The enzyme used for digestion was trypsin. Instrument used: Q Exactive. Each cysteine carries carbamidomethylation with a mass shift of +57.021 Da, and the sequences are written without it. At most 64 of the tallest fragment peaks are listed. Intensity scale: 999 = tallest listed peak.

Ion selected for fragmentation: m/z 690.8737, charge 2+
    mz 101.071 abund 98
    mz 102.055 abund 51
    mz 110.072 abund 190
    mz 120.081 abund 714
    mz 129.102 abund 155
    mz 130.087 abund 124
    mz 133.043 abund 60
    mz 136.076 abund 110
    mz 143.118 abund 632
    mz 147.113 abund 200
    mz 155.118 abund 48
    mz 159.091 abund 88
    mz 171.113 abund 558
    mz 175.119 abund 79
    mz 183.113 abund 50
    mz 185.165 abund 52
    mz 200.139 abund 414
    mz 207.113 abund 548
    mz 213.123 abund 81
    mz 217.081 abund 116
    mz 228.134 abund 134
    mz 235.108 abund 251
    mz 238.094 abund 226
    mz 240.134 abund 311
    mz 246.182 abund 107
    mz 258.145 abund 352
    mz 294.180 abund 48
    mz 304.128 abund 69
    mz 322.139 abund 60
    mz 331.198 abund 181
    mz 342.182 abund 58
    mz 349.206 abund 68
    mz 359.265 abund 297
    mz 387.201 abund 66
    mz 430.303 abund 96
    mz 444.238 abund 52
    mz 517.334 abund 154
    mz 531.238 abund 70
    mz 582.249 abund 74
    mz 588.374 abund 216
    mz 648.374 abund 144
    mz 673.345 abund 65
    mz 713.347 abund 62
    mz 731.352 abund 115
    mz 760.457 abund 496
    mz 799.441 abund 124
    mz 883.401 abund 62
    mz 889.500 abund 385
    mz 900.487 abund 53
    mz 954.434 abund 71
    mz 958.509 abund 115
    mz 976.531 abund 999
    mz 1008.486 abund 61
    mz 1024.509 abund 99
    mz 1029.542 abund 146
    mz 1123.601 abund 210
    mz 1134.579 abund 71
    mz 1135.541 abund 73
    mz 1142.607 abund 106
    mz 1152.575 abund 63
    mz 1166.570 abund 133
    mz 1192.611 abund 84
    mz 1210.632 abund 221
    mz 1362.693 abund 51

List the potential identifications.
GLSFSEATASALVK 99%

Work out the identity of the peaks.
y10 (976.531), immonium F (120.081), a2 (143.118), b2 (171.113), int. SF-CO (207.113), y8 (760.457), y9 (889.500), b3 (258.145), b3-H2O (240.134), y3 (359.265), int. SF (235.108), y12 (1210.632), y6 (588.374), y11 (1123.601), y1 (147.113), y1-H2O (129.102), y5 (517.334), y1-NH3 (130.087), int. SE (217.081), y2 (246.182), y4 (430.303), int. SFS-H2O (304.128), b4-H2O (387.201), int. SFS (322.139), immonium E (102.055)

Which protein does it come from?
Gamma-adducin (Add3, Q62847), residues 178 to 191.

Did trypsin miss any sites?
The peptide contains none.

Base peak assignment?
What appears at m/z 976.531 is y10, namely the last 10 residues (SEATASALVK), charge 1+.